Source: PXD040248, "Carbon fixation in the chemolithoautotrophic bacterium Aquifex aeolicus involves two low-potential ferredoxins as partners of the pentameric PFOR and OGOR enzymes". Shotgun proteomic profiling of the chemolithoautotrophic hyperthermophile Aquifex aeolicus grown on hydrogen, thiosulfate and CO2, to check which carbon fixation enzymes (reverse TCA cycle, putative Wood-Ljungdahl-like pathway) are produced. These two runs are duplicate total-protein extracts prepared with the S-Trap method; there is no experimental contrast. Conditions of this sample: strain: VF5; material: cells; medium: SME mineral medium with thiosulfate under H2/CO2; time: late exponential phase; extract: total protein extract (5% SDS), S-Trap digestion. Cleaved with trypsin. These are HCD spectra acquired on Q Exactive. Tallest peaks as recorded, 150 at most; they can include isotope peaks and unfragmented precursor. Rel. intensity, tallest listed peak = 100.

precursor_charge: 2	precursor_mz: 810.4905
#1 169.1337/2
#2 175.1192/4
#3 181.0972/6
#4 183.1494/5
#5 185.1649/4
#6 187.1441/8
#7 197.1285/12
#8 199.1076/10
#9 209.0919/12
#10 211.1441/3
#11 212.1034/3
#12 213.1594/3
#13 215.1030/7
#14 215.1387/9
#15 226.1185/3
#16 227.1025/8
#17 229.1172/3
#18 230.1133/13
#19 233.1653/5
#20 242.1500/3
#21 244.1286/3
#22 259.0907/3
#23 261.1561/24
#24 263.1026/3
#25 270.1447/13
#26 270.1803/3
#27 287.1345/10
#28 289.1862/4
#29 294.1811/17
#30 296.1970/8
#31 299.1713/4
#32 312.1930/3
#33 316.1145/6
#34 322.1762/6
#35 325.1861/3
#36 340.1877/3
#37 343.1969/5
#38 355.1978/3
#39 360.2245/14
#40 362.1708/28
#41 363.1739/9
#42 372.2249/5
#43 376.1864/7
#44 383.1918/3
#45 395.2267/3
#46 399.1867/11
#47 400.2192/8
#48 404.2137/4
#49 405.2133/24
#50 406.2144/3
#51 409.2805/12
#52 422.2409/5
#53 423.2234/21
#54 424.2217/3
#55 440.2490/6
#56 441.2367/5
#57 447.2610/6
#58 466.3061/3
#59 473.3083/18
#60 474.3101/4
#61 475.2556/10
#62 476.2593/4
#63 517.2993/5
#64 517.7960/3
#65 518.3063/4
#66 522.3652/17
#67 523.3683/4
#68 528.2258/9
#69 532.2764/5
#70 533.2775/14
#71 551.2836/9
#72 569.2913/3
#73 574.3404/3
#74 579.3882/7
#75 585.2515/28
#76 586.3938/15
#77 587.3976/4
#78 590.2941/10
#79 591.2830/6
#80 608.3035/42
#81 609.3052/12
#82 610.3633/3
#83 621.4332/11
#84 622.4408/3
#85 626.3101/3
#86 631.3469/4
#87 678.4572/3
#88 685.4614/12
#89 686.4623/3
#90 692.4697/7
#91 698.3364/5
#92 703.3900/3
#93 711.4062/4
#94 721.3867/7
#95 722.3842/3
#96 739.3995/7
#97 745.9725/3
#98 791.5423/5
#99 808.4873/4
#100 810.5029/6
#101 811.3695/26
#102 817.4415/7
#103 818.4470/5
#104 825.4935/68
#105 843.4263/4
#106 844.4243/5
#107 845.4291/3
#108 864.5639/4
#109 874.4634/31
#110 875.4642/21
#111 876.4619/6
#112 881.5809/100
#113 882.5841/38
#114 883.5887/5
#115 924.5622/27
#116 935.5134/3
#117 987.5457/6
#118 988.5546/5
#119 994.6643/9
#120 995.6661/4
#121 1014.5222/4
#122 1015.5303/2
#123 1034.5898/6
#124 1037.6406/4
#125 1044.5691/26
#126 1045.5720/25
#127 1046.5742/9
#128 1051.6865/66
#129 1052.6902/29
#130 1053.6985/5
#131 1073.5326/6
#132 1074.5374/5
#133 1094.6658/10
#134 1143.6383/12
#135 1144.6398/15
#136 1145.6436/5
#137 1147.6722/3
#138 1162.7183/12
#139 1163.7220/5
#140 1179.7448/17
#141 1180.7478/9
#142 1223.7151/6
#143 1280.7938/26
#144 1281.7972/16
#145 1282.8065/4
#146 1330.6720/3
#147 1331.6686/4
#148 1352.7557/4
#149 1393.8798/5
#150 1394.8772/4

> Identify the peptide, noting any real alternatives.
{"EPITQGLPVVLLVNK": "near certain"}

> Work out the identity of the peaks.
261.1561 y2, 360.2245 y3, 473.3083 y4, 586.3938 y5, 685.4614 y6, 881.5809 y8, 994.6643 y9, 1051.6865 y10, 1179.7448 y11, 1280.7938 y12, 1393.8798 y13, 745.9725 y14++, 227.1025 b2, 340.1877 b3, 441.2367 b4, 569.2913 b5, 626.3101 b6, 739.3995 b7, 935.5134 b9, 1034.5898 b10, 1147.6722 b11, 244.1286 y2-NH3, 343.1969 y3-NH3, 864.5639 y8-NH3, 1162.7183 y11-NH3, 209.0919 b2-H2O, 322.1762 b3-H2O, 423.2234 b4-H2O, 551.2836 b5-H2O, 608.3035 b6-H2O, 721.3867 b7-H2O, 199.1076 a2, 312.1930 a3, 711.4062 a7, 169.1337 int(PV-CO), 183.1494 int(PI-CO), 185.1649 int(VL-CO), 187.1441 int(IT-CO), 197.1285 int(PV), 211.1441 int(PI), 212.1034 int(TQ-H2O), 213.1594 int(VL), 215.1387 int(IT), 230.1133 int(TQ), 287.1345 int(TQG), 296.1970 int(PVV), 299.1713 int(QGL), 400.2192 int(ITQG), 409.2805 int(LPVV), 440.2490 int(PITQ), 522.3652 int(PVVLL), 621.4332 int(PVVLLV), 474.3101 y4 isotope, 523.3683 int(PVVLL) isotope, 587.3976 y5 isotope, 609.3052 b6-H2O isotope, 622.4408 int(PVVLLV) isotope, 686.4623 y6 isotope, 722.3842 b7-H2O isotope, 882.5841 y8 isotope, 883.5887 y8 2nd isotope, 995.6661 y9 isotope, 1052.6902 y10 isotope, 1053.6985 y10 2nd isotope, 1163.7220 y11-NH3 isotope, 1180.7478 y11 isotope, 1281.7972 y12 isotope, 1282.8065 y12 2nd isotope, 1394.8772 y13 isotope

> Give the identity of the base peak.
m/z 881.5809 corresponds to y8, i.e. the last 8 residues (PVVLLVNK), charge 1+.